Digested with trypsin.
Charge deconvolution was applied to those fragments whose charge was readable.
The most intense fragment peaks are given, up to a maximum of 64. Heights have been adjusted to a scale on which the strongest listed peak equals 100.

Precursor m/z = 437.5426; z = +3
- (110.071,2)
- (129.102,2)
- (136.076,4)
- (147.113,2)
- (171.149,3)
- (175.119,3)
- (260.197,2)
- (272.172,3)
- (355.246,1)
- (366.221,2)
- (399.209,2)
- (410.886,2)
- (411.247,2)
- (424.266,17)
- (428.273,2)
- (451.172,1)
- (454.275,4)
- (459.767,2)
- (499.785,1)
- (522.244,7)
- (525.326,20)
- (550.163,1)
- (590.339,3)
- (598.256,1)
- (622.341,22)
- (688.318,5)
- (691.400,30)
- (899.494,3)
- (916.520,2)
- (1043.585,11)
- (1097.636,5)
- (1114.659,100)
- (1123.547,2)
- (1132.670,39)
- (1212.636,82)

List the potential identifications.
1. VVRS[+79.9663]PS[+79.9663]PPRR (99%)

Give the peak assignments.
y6-H3PO4: 691.400
y4: 525.326
b4-H3PO4: 424.266
b4: 522.244
b6-H3PO4: 688.318
y1: 175.119
a2: 171.149
y3: 428.273
y3-NH3: 411.247
b3: 355.246

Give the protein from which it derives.
CWF21 domain-containing protein (A0A913WSW5), residues 548 to 557.

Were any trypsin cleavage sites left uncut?
Yes; the enzyme missed 2, after R3 and R9.